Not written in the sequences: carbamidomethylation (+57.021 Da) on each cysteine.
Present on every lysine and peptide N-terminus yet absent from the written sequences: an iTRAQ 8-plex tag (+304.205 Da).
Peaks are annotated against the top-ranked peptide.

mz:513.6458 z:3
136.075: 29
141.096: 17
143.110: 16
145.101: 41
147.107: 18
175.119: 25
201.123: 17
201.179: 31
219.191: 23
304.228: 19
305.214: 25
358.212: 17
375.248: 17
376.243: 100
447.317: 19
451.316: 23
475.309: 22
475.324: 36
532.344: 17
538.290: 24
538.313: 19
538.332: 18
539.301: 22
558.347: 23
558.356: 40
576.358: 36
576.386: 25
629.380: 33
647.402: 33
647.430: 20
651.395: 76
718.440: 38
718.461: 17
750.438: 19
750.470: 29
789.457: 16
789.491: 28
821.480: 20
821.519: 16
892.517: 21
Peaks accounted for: [(175.119, "y1"), (538.290, "y4"), (651.395, "y5"), (750.438, "y6"), (821.480, "y7"), (892.517, "y8"), (376.243, "b1"), (475.324, "b2"), (576.358, "b3"), (647.402, "b4"), (718.440, "b5"), (789.491, "b6"), (358.212, "y3-NH3"), (558.356, "b3-H2O"), (629.380, "b4-H2O"), (447.317, "a2"), (201.123, "VT internal"), (136.075, "immonium Y"), (305.214, "intact tag")]
Sequence: AVTAAAVIYSLR (0.99)
PTMs: only the fixed ones; Calculated mass: 1537.9135 Da; Mass error: +1.4 ppm; Backbone bonds with an ion: 9 of 11; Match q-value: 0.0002; Measured neutral mass: 1537.916 Da; Stretches of unproven order: Y9-L11

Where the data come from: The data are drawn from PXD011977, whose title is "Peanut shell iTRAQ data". Sample origin: Arachis hypogaea. The sample: run type: fraction series; material: shell; extract: high-pH reversed-phase peptide fraction; itraq channels: mixed treatment conditions. Digested with trypsin. Data acquired on TripleTOF 5600.